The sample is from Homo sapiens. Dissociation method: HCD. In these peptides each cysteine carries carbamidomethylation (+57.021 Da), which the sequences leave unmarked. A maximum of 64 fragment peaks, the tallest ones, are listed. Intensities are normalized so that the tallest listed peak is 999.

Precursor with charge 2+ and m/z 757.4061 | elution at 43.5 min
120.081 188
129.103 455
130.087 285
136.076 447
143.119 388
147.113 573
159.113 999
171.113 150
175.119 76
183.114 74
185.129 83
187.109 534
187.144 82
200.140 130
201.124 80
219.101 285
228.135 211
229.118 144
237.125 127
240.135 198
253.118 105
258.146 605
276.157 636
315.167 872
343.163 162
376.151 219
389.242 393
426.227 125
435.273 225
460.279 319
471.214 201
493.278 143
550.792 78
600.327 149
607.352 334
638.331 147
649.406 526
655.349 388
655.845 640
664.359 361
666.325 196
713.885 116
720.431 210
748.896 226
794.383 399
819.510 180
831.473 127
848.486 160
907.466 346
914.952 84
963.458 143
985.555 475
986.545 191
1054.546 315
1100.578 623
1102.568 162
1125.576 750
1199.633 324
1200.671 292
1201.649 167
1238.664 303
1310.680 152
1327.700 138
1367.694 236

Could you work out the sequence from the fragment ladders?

The precursor at m/z 757.4061, charge 2+, has a neutral mass of 1512.798 Da.

y series, read from the C-terminus, beginning at water plus a proton (19.018):
y1 147.113: +128.095 = K
y2 276.157: +129.044 = E
y3 389.242: +113.085 = L/I
y4 460.279: +71.037 = A
y5 607.352: +147.073 = F
y6 720.431: +113.079 = L/I
y7 848.486: +128.055 = Q
y8 985.555: +137.069 = H
y9 1100.578: +115.023 = D
y10 1199.633: +99.055 = V
y11 1327.700: +128.067 = Q
Subtracting the last y ion from MH+: 186.10 = possibly S + V

The b ladder begins at 1.007 (a proton) and is read from the N-terminus:
b2 187.109: +186.102 = possibly S + V
b3 315.167: +128.058 = Q
b? 666.325: +351.158 = an open gap
b? 794.383: +128.058 = Q
b? 907.466: +113.083 = L/I
b? 1054.546: +147.080 = F
b? 1125.576: +71.030 = A
b? 1238.664: +113.088 = L/I
b? 1367.694: +129.030 = E
MH+ less water exceeds the last b ion by 128.10, corresponding to K

These singly charged ions give only part of the sequence: (186.102 Da)QVDHQLFALEK. L stands for leucine or isoleucine, which have the same mass.

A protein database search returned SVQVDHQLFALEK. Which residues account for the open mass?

186.102 Da is SV, whose residues add up to 186.100.
Calculated mass 1512.794 Da; observed 1512.798 Da.

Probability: 0.99
Labelled peaks:
120.081,imm(F)
129.103,y1-18
130.087,y1-17
147.113,y1
159.113,a2
185.129,int. AL
187.109,b2
200.140,int. VQ-28
228.135,int. VQ
258.146,y2-18
276.157,y2
315.167,b3
343.163,int. QVD
389.242,y3
460.279,y4
493.278,y8^2
550.792,y9^2
600.327,y10^2
607.352,y5
638.331,a6
655.349,y11-18^2
655.845,y11-17^2
664.359,y11^2
666.325,b6
713.885,y12^2
720.431,y6
748.896,prec-17^2
794.383,b7
831.473,y7-17
848.486,y7
907.466,b8
985.555,y8
1054.546,b9
1100.578,y9
1125.576,b10
1199.633,y10
1238.664,b11
1310.680,y11-17
1327.700,y11
1367.694,b12